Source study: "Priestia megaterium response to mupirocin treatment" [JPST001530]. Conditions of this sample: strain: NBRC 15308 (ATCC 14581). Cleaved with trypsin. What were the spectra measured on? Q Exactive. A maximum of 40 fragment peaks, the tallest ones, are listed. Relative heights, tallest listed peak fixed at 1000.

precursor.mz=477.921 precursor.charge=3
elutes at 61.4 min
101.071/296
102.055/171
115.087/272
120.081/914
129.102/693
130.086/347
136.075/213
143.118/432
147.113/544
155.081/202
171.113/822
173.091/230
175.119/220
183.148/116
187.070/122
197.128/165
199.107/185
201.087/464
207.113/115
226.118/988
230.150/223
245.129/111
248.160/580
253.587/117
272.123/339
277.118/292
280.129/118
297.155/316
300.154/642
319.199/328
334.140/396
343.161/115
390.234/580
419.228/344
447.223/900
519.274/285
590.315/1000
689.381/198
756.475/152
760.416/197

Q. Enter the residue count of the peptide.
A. It contains 14 residues.

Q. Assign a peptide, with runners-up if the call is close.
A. IGEFPQAVAEAATK
Certainty: almost certain

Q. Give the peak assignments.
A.
- Q immonium, 101.071
- E immonium, 102.055
- F immonium, 120.081
- y1-H2O, 129.102
- y1-NH3, 130.086
- a2, 143.118
- y1, 147.113
- AT-H2O internal, 155.081
- b2, 171.113
- AT internal, 173.091
- GE internal, 187.070
- AE internal, 201.087
- PQ internal, 226.118
- y2-H2O, 230.150
- FP internal, 245.129
- y2, 248.160
- AEA internal, 272.123
- EF internal, 277.118
- PQA internal, 297.155
- b3, 300.154
- y3, 319.199
- GEF internal, 334.140
- AEAA internal, 343.161
- y4, 390.234
- a4, 419.228
- b4, 447.223
- y5, 519.274
- y6, 590.315
- y7, 689.381
- y8, 760.416

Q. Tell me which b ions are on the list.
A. b2, b3 and b4.